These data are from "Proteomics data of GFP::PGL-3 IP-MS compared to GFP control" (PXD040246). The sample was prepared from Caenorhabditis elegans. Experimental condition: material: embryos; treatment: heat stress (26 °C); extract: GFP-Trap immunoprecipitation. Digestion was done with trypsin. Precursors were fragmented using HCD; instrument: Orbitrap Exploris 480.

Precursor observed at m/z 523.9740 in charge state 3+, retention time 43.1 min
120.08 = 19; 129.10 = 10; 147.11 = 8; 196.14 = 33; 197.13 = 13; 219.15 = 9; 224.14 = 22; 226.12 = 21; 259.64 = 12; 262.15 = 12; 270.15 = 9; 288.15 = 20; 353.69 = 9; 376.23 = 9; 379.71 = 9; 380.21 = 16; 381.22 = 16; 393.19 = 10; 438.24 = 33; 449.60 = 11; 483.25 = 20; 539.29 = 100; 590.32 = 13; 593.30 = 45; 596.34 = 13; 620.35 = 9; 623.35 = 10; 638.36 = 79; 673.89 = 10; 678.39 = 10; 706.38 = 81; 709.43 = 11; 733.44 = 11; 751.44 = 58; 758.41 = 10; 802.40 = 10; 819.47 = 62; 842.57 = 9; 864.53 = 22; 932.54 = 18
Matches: {"QLPQS[-18.0106]GLLLVTGPHK": "low"}
Ions assigned:
  129.10 y1-H2O
  147.11 y1
  224.14 b2-H2O
  226.12 internal-PQ
  270.15 y5²⁺
  376.23 y7²⁺
  381.22 y3
  393.19 internal-TGPH
  438.24 y4
  539.29 y5
  593.30 b6
  620.35 y6-H2O
  638.36 y6
  678.39 a7
  706.38 b7
  733.44 y7-H2O
  751.44 y7
  819.47 b8
  864.53 y8
  932.54 b9